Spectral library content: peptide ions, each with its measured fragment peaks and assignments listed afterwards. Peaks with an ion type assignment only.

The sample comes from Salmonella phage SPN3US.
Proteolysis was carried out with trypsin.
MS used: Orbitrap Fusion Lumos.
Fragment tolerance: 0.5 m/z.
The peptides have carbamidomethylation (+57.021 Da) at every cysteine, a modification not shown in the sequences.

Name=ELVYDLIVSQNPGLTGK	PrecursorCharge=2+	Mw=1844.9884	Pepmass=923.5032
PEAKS
136.03;17 = immonium Y
147.03;10 = y1
204.25;13 = y2
215.13;41 = a2
225.15;13 = b2-H2O
243.13;70 = b2
305.19;24 = y3
324.20;18 = b3-H2O
342.23;29 = b3
554.39;13 = y6-H2O
572.30;100 = y6
573.31;25 = y6 13C
602.24;18 = b5-H2O
620.28;12 = b5
686.40;23 = y7
733.27;14 = b6
797.39;10 = y8-NH3
901.42;49 = y9
1000.45;43 = y10
1113.52;20 = y11
END
Confidence: very high

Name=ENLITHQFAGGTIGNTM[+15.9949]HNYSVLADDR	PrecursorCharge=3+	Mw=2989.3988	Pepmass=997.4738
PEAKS
110.16;52 = immonium H
136.11;19 = immonium Y
175.09;75 = y1
226.12;22 = b2-H2O
244.03;85 = b2
290.10;100 = y2
339.14;34 = b3-H2O
357.14;71 = b3
405.26;27 = y3
476.15;23 = y4
589.26;30 = y5
595.41;34 = y10^2
775.36;38 = y7
836.36;20 = b7
938.41;32 = y8
939.42;21 = y8 13C
970.32;27 = b18^2
1052.42;32 = y9
1053.43;21 = y9 13C
1189.51;24 = y10
END
Confidence: very high